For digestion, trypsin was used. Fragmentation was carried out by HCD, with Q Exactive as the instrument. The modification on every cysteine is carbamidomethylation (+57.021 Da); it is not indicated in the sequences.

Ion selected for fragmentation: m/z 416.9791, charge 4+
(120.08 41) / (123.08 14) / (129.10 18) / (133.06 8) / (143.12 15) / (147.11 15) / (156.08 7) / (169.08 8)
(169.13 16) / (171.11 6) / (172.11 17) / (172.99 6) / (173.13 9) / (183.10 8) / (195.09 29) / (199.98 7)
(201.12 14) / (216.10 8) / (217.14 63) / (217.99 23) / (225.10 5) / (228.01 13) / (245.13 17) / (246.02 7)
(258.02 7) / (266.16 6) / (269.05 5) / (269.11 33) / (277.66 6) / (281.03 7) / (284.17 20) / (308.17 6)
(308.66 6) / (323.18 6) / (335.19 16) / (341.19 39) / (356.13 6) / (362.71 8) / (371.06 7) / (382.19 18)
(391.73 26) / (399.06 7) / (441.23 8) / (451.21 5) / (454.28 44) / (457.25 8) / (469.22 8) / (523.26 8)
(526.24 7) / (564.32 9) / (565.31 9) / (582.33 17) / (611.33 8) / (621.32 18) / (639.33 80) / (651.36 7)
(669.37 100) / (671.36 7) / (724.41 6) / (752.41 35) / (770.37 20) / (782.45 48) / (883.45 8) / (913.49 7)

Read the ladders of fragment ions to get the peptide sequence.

The precursor's neutral mass is 1663.887 Da, given m/z 416.9791 and charge 4+.

y series, C-terminal end first, starting from the mass of water plus a proton (19.018):
y1 147.11: +128.09 = K
y2 284.17: +137.06 = H
y3 341.19: +57.02 = G
y4 454.28: +113.09 = L/I
y5 582.33: +128.05 = Q
y6 669.37: +87.04 = S
y7 782.45: +113.08 = L/I
y8 913.49: +131.04 = M
Remainder from the last y ion to MH+: 751.40 = a gap (residues unknown)

b series, N-terminal end first, starting from the mass of a proton (1.007):
b2 245.13: +244.12 = tentatively F + P, or L/I + M, order unknown
b3 382.19: +137.06 = H
b4 469.22: +87.03 = S
b6 639.33: +170.11 = tentatively A + V, or G + L/I, order unknown
b7 752.41: +113.08 = L/I
b8 883.45: +131.04 = M

Result: [244.12]HS[170.11]LMLSQLGHK, incomplete where a mass is shown. I and L are not distinguished.

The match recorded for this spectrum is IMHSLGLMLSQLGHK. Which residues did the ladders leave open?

IM accounts for the 244.12 gap (calc. 244.125).
LG accounts for the 170.11 gap (calc. 170.106).
Peptide mass: 1663.890 Da (calculated).

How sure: firm
Annotated peaks: 129.10 y1-H2O; 143.12 int LG-CO; 147.11 y1; 171.11 int LG; 173.13 int SL-CO; 195.09 int GH; 201.12 int SL; 216.10 int SQ; 217.14 a2; 225.10 int HS; 245.13 b2; 266.16 y2-H2O; 269.11 int MH; 284.17 y2; 308.17 int LGH; 323.18 y3-H2O; 335.19 y6^2; 341.19 y3; 382.19 b3; 391.73 y7^2; 441.23 a4; 451.21 b4-H2O; 454.28 y4; 457.25 y8^2; 469.22 b4; 565.31 y5-NH3; 582.33 y5; 611.33 a6; 621.32 b6-H2O; 639.33 b6; 651.36 y6-H2O; 669.37 y6; 724.41 a7; 752.41 b7; 782.45 y7; 883.45 b8; 913.49 y8